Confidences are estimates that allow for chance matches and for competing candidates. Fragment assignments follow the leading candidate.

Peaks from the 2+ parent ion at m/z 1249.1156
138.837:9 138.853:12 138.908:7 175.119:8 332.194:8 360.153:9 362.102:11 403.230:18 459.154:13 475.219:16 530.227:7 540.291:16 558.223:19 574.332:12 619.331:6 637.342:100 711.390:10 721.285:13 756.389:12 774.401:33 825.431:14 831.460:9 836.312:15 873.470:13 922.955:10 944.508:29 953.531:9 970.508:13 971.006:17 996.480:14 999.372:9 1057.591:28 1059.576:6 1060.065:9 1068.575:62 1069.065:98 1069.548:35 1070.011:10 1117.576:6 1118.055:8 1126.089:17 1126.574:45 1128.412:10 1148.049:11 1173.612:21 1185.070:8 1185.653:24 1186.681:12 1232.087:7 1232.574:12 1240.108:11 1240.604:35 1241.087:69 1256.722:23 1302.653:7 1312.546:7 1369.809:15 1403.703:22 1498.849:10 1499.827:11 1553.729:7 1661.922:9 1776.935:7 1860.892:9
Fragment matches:
* 332.194 = y3 +QGK
* 403.230 = y4 +A
* 540.291 = y5 +H
* 637.342 = y6 +P
* 774.401 = y7 +H
* 873.470 = y8 +V
* 944.508 = y9 +A
* 1057.591 = y10 +L
* 1256.722 = y12 +AK
* 1369.809 = y13 +L
* 1498.849 = y14 +E
* 1661.922 = y15 +Y
* 831.460 = y15++
* 1776.935 = y16 +D
* 970.508 = y17++ +Y
* 1068.575 = y19++ +PV
* 1126.089 = y20++ +D
* 362.102 = b3 +MDD
* 459.154 = b4 +P
* 558.223 = b5 +V
* 721.285 = b6 +Y
* 836.312 = b7 +D
* 999.372 = b8 +Y
* 1128.412 = b9 +E
* 1312.546 = b11 +LA
* 1553.729 = b13 +KL
* 1860.892 = b16 +AVH
* 1117.576 = y20-NH3++
* 530.227 = a5
* 1240.108 = prec-H2O++
* 1240.604 = prec-NH3++
* 475.219 = DPVY internal
* 971.006 = y17++ 13C
Ranking:
1) MDDPVYDYELAKLAVHPHAQGK	0.99
Modified residues: none
Molecular formula: C112H169N29O34S
Share of listed intensity explained: 53%
Bond coverage: 18 of 21
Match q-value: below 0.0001
Protein's organism: Akkermansia muciniphila
Measured neutral mass: 2496.217 Da
Residues the ladder does not order: M1-D2, Q20-K22

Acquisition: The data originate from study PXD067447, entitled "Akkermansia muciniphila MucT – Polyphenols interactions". Sampled organism(s): Akkermansia muciniphila ATCC BAA-835. Proteolysis: trypsin. Precursors were fragmented using HCD; instrument: Orbitrap Exploris 480.